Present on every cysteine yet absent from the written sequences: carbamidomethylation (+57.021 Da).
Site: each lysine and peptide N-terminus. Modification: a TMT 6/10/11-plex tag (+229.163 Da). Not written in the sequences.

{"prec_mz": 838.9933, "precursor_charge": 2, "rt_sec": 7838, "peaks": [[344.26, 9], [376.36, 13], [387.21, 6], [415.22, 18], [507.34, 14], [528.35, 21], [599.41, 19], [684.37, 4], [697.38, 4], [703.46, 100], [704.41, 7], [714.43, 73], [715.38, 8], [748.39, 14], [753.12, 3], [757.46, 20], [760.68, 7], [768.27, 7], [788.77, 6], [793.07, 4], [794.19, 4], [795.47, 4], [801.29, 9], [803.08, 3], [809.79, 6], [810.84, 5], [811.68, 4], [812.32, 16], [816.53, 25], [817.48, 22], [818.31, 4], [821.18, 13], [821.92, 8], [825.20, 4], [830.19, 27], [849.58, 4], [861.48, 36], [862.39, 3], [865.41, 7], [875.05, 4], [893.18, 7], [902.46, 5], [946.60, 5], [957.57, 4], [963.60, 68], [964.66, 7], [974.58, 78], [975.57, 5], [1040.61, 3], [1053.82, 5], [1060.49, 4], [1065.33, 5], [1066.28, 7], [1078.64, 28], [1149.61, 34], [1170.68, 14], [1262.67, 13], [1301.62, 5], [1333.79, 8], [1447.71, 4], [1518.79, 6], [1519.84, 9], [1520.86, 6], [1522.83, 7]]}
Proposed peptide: NALADFLPVMK
Est. probability: 0.99
Other contenders: -
Chemical formula: C72[13C]8H131N15[15N]2O19S | Error: -1.0 ppm | Cleavages seen: 9 of 10 | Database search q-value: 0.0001 | Source protein: Mediator of RNA polymerase II transcription subunit 23 (MED23, Q9ULK4) | Taxon: Homo sapiens | Neutral mass: 1675.972 Da | Residues whose order the peaks leave open: P8-V9
What each peak is: 376.36 [y1], 507.34 [y2], 703.46 [y4], 816.53 [y5], 963.60 [y6], 1078.64 [y7], 1149.61 [y8], 1262.67 [y9], 1333.79 [y10], 344.26 [b1], 415.22 [b2], 528.35 [b3], 599.41 [b4], 714.43 [b5], 861.48 [b6], 974.58 [b7], 1170.68 [b9], 1301.62 [b10], 697.38 [b5-NH3], 957.57 [b7-NH3], 387.21 [a2], 830.19 [prec-H2O++], 704.41 [y4 isotope], 715.38 [b5 isotope], 862.39 [b6 isotope], 964.66 [y6 isotope], 975.57 [b7 isotope]

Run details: Sample species: Homo sapiens. Sample details: fraction: 5. Peptides were produced with trypsin as the protease. Mass spectrometer Orbitrap Fusion Lumos, fragmentation CID. Expect fragment mass errors of up to 0.5 m/z.